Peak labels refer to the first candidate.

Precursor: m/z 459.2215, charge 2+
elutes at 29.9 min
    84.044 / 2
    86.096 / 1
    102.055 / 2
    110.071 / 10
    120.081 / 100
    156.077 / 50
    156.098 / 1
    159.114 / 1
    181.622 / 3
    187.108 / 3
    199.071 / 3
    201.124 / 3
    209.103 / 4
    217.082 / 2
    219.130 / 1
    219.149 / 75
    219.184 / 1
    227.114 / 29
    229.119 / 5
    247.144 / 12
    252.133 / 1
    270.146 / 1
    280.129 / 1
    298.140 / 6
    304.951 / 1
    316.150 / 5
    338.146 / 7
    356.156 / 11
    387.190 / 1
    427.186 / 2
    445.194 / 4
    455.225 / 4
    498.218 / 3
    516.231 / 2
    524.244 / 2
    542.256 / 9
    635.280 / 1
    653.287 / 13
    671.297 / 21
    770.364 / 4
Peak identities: {"156.077": "y1", "227.114": "y2", "356.156": "y3", "455.225": "y4", "542.256": "y5", "671.297": "y6", "770.364": "y7", "247.144": "b2", "209.103": "y2-H2O", "338.146": "y3-H2O", "524.244": "y5-H2O", "653.287": "y6-H2O", "219.149": "a2", "159.114": "int(SV-CO)", "187.108": "int(SV)", "199.071": "int(ES-H2O)", "201.124": "int(VE-CO)", "217.082": "int(ES)", "229.119": "int(VE)", "298.140": "int(VES-H2O)", "316.150": "int(VES)", "387.190": "int(SVEA)", "445.194": "int(ESVE)", "84.044": "immonium E-H2O", "102.055": "immonium E", "110.071": "immonium H", "120.081": "immonium F"}
Candidate peptides:
#1 FVESVEAH - firm
PTMs: none
Elemental formula: C41H60N10O14
Monoisotopic mass: 916.4290 Da
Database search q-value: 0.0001
Observed mass: 916.428 Da
Stretches of unproven order: none

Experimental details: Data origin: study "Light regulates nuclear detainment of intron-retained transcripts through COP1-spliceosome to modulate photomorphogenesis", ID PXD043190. The sample material stems from Arabidopsis thaliana. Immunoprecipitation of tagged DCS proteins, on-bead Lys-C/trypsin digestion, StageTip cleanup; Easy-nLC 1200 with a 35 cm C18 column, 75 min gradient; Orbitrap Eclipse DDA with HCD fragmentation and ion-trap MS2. Proteins were proteolysed with trypsin. How were the ions fragmented? By HCD.